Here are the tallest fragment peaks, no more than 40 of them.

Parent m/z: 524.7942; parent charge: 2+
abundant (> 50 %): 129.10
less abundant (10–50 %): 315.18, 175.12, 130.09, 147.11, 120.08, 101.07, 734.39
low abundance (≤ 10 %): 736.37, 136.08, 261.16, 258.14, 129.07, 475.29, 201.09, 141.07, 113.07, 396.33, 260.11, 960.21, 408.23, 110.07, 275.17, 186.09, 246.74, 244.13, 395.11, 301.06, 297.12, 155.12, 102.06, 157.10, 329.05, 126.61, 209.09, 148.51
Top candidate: KAIAEQFNK
Confidence: 99%
Modifications: none
Molecular formula: C47H77N13O14
Backbone bonds with an ion: 4 of 8
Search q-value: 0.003
Observed mass: 1047.574 Da
Order not fixed by the main ion series: K1-I3, A4-Q6
Peak assignments: 101.07 -> immonium Q; 102.06 -> immonium E; 120.08 -> immonium F; 129.10 -> y1-H2O; 130.09 -> y1-NH3; 147.11 -> y1; 244.13 -> y2-NH3; 261.16 -> y2; 408.23 -> y3; 736.37 -> y6

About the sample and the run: Conditions of this sample: material: cell pellet. Protease for the digest: trypsin. Recorded on Q Exactive.